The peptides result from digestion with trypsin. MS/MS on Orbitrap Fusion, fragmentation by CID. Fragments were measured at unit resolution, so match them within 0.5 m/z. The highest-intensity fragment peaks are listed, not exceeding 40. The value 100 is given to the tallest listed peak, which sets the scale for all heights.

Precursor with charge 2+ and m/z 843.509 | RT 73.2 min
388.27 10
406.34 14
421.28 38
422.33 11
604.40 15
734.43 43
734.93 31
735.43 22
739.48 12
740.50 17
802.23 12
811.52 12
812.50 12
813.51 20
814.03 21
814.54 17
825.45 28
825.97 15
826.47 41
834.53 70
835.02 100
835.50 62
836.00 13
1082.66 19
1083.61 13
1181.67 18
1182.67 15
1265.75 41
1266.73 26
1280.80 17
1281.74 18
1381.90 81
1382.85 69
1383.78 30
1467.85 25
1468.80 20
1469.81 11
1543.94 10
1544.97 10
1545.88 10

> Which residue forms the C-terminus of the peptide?
It is arginine (R).

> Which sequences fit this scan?
[iTRAQ8plex]-TVVNK[iTRAQ8plex]DVFR
Probability: 0.98

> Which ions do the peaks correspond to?
834.53 is prec-H2O^2+, 1265.75 is b6, 421.28 is y3, 1266.73 is b6 M+1, 1082.66 is y6, 1181.67 is y7, 1280.80 is y8, 1182.67 is y7 M+1, 604.40 is b3, 406.34 is b1, 1083.61 is y6 M+1, 422.33 is y3 M+1

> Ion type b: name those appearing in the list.
b1, b3 and b6.

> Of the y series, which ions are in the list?
y3, y6, y7 and y8.

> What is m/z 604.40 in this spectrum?
The annotation at m/z 604.40 is b3, which stands for the first 3 residues (TVV), charge 1+.

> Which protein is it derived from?
Large ribosomal subunit protein eL27 (Rpl27, P61354), residues 94 to 102 (not unique: other genes encoding it, 3).